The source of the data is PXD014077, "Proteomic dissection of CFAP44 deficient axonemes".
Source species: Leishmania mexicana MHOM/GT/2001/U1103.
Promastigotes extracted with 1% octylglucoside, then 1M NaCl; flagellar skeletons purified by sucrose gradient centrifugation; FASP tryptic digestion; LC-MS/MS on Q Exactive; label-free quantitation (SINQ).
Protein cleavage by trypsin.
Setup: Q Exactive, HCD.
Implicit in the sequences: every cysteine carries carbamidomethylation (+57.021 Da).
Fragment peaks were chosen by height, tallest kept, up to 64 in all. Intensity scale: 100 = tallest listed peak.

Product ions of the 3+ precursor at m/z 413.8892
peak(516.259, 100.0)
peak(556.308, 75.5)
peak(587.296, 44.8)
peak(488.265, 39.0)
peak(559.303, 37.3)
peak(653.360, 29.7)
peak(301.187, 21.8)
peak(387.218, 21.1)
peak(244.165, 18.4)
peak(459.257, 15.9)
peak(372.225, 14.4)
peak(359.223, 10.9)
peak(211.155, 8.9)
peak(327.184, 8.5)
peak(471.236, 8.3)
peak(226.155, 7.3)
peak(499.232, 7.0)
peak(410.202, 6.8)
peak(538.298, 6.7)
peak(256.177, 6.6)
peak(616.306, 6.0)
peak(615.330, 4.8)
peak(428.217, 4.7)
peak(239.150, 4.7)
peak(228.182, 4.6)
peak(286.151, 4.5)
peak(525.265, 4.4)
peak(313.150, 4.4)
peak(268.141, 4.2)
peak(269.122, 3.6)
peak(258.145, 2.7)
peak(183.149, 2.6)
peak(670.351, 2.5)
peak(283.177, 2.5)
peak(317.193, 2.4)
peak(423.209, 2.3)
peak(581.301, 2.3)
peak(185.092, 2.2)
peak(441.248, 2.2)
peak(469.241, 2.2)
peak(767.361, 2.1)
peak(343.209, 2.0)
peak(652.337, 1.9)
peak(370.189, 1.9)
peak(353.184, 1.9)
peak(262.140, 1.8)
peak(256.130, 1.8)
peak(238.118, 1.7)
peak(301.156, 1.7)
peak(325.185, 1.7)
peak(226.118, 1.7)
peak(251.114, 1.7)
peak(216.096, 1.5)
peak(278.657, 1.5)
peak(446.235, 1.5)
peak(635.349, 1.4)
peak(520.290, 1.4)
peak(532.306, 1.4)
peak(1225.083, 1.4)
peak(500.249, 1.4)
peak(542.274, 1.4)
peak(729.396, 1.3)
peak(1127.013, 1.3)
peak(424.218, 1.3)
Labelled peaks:
y(2): 244.17
y(3): 301.19
y(4): 372.23
y(5): 459.26
y(6): 556.31
y(6)++: 278.66
y(7): 653.36
y(7)++: 327.18
y(11)++: 542.27
b(2): 256.18
b(3): 387.22
b(4): 516.26
b(5): 587.30
y(2)-H2O: 226.16
y(3)-H2O: 283.18
y(5)-H2O: 441.25
y(6)-H2O: 538.30
y(7)-H2O: 635.35
b(2)-NH3: 239.15
b(3)-NH3: 370.19
b(4)-NH3: 499.23
a(2): 228.18
a(3): 359.22
a(4): 488.27
a(5): 559.30
int(PS): 185.09
int(SAG): 216.10
int(AGP): 226.12
int(PSA-H2O): 238.12
int(PSA): 256.13
int(PSAG): 313.15
int(APPS): 353.18
int(PPSAG): 410.20
Interpretation: RVMEAPPSAGPK
How sure: 99%
Also possible: none close
Molecular formula: C53H90N16O16S
Calculated mass: 1238.6441 Da
Mass error: +1.3 ppm
Share of listed intensity explained: 85%
Bond coverage: 10 of 11
Protein's organism: Leishmania mexicana
Residues the ladder does not order: P11-K12